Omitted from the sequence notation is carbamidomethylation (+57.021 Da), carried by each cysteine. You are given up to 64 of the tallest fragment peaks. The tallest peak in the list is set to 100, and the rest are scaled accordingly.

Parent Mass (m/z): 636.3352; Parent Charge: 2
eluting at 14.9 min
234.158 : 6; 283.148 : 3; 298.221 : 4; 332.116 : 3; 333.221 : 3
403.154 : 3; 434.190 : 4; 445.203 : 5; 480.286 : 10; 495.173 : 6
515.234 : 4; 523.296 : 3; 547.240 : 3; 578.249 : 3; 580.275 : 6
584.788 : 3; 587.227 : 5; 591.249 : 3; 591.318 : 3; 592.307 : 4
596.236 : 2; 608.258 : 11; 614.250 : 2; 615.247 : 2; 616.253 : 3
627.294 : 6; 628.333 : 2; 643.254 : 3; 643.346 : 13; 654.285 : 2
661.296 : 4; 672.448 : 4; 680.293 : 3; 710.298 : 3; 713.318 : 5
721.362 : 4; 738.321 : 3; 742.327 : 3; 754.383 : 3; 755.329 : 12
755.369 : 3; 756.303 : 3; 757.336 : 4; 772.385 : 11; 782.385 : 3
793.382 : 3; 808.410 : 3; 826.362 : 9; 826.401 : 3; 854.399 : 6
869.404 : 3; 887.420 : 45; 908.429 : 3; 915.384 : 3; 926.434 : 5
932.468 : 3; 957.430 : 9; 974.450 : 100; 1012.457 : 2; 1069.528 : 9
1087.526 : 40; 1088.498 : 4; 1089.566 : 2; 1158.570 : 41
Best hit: IALSDEYFVSK
Probability correct: 99%
Modifications: none
Formula: C59H90N12O19
Calculated monoisotopic mass: 1270.6445 Da
Precursor mass error: +8.9 ppm
Residues whose order the peaks leave open: F8-K11
Fragment ions:
| m/z | ion |
|---|---|
| 480.29 | y4 |
| 495.17 | int SDEY |
| 643.35 | y5 |
| 754.38 | y6-18 |
| 755.37 | y6-17 |
| 772.39 | y6 |
| 869.40 | y7-18 |
| 887.42 | y7 |
| 957.43 | y8-17 |
| 974.45 | y8 |
| 1069.53 | y9-18 |
| 1087.53 | y9 |
| 1158.57 | y10 |

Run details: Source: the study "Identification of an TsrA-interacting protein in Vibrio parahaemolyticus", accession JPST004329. Sample details: organism: Vibrio parahaemolyticus; strain: RIMD2210633. Digestion: trypsin.